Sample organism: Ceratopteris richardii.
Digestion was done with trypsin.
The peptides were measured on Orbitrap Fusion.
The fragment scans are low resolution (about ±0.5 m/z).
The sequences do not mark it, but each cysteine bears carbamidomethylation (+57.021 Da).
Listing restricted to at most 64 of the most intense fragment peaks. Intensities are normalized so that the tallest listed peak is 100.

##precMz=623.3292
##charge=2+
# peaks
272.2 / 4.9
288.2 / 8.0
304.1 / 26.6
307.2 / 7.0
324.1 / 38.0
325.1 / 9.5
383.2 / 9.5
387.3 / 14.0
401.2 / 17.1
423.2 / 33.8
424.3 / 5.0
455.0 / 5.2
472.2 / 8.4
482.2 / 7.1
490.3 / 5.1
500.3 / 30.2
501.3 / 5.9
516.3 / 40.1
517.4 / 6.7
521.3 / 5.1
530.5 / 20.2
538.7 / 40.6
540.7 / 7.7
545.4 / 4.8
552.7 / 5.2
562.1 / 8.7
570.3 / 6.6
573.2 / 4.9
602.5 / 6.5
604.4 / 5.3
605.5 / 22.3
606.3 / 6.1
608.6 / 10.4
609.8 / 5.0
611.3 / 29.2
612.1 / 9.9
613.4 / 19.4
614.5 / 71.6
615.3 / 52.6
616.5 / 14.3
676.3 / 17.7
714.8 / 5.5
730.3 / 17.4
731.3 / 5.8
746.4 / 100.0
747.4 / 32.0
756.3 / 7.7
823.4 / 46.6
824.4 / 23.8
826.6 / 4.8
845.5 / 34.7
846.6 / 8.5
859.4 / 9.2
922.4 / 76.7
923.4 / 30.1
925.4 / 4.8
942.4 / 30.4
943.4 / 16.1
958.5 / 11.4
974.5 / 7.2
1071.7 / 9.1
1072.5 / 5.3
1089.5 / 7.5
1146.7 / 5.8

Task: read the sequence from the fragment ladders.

Precursor (2+) at m/z 623.3292: neutral mass 1244.644 Da.

Starting from water plus a proton (19.018), the y series reads from the C-terminus:
y2 288.2: +269.2 = a gap that could be L/I + R
y3 387.3: +99.1 = V
y4 516.3: +129.0 = E
y6 746.4: +230.1 = a gap that could be D + D, or E + T, or M + V
y7 845.5: +99.1 = V
y8 974.5: +129.0 = E
y9 1089.5: +115.0 = D
y10 1146.7: +57.2 = G
Gap from the last y ion to MH+: 99.0 = V

b series, read from the N-terminus, starting from a proton (1.007):
b 272.2: +271.2 = a gap that could be D + R
b 401.2: +129.0 = E
b 500.3: +99.1 = V
b 730.3: +230.0 = a gap that could be D + D, or E + T, or M + V
b 859.4: +129.1 = E
b 958.5: +99.1 = V
From the final b ion to the whole peptide (MH+ minus water): 269.1 = a gap that could be L/I + R

Putting the steps together: VGDEV[230.0]EV[269.2]. This is not a full sequence.

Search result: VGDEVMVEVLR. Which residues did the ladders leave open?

230.0 Da is MV, whose residues add up to 230.109.
269.2 Da is LR, whose residues add up to 269.185.
Peptide mass: 1244.643 Da (calculated).

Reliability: 0.99
Annotated peaks:
b3: 272.2
y2: 288.2
b4-18: 383.2
y3: 387.3
b4: 401.2
y7^2+: 423.2
a5: 472.2
b5-18: 482.2
b5: 500.3
b5 iso1: 501.3
y4: 516.3
y4 iso1: 517.4
y9^2+: 545.4
p-18^2+: 614.5
b7: 730.3
b7 iso1: 731.3
y6: 746.4
y6 iso1: 747.4
y7: 845.5
y7 iso1: 846.6
b8: 859.4
b9: 958.5
y8: 974.5
b10 or y9-18: 1071.7
y9: 1089.5
y10: 1146.7